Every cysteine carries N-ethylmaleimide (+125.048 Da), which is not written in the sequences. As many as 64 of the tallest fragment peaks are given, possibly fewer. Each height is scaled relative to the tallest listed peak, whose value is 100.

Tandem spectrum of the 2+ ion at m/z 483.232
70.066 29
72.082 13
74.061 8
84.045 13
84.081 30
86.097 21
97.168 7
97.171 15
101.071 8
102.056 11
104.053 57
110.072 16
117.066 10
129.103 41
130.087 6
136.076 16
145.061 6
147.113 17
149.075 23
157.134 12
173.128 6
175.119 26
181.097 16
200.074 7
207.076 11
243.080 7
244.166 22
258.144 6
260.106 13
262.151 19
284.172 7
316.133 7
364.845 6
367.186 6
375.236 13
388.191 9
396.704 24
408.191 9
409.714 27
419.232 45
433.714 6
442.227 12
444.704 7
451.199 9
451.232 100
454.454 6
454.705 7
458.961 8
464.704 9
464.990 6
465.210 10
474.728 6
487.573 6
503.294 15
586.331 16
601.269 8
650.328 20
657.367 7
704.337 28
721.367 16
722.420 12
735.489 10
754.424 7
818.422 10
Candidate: M(+15.99)PAM(+15.99)QISR - high, 99%
Mods: oxidation on M1 and oxidation on M4
Elemental formula: C38H68N12O13S2
Calculated mass: 964.4470 Da
Share of listed intensity explained: 46%
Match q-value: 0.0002
Precursor neutral mass: 964.449 Da
Assigned peaks: 70.066: P immonium; 84.045: Q-NH3 immonium; 86.097: L/I immonium; 101.071: Q immonium; 104.053: M immonium; 175.119: y1; 181.097: b2-CH4SO; 262.151: y2; 316.133: b3; 375.236: y3; 409.714: y7++; 451.232: prec-CH4SO++; 503.294: y4; 586.331: y5-CH4SO; 650.328: y5; 657.367: y6-CH4SO; 704.337: y6-NH3; 721.367: y6; 754.424: y7-CH4SO; 818.422: y7

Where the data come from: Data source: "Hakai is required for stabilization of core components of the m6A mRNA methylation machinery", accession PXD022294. Sample from Drosophila melanogaster. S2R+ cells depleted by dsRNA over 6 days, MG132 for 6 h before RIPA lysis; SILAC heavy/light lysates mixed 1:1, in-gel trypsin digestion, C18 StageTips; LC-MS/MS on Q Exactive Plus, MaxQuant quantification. Digestion enzyme: trypsin. Run on Q Exactive Plus, fragmented with HCD.